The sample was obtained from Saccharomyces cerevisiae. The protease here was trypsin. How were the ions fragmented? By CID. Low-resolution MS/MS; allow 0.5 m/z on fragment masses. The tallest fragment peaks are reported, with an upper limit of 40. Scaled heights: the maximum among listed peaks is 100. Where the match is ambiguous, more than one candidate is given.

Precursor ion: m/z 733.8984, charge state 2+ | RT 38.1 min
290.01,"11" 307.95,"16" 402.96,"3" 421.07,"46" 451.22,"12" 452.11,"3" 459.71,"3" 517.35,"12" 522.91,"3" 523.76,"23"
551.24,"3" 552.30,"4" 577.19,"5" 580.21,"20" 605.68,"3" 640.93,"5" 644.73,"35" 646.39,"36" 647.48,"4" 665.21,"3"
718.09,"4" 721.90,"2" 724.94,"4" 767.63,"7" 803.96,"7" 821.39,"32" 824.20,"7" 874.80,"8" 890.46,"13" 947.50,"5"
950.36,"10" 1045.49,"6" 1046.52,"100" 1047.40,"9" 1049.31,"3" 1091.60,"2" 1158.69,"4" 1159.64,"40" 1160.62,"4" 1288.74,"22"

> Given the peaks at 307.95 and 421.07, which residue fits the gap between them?
The interval measures 113.12 and matches leucine or isoleucine (L/I), residue mass 113.08.

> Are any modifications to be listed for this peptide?
Yes, as follows: an iTRAQ 8-plex tag on the N-terminus and carbamidomethylation on C10.

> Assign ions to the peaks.
307.95 → y2 +EC[+57.0215]
421.07 → y3 +L
577.19 → y5 +GV
821.39 → y7 +PF
950.36 → y8 +E
1049.31 → y9 +V
517.35 → b2 +[+304.2054]-LV
646.39 → b3 +E
890.46 → b5 +PF
947.50 → b6 +G
1046.52 → b7 +V
1159.64 → b8 +L
1288.74 → b9 +E
290.01 → y2-H2O
724.94 → precursor-H2O²⁺
647.48 → b3 iso1
1047.40 → b7 iso1
1160.62 → b8 iso1

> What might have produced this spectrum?
1. [+304.2054]-LVEPFGVLEC[+57.0215] (99%)

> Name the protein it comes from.
Acetolactate synthase small subunit, mitochondrial (ILV6, P25605), residues 261 to 270.

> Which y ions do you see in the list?
y2, y3, y5, y7, y8 and y9.

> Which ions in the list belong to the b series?
b2, b3, b5, b6, b7, b8 and b9.

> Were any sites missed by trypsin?
None were missed.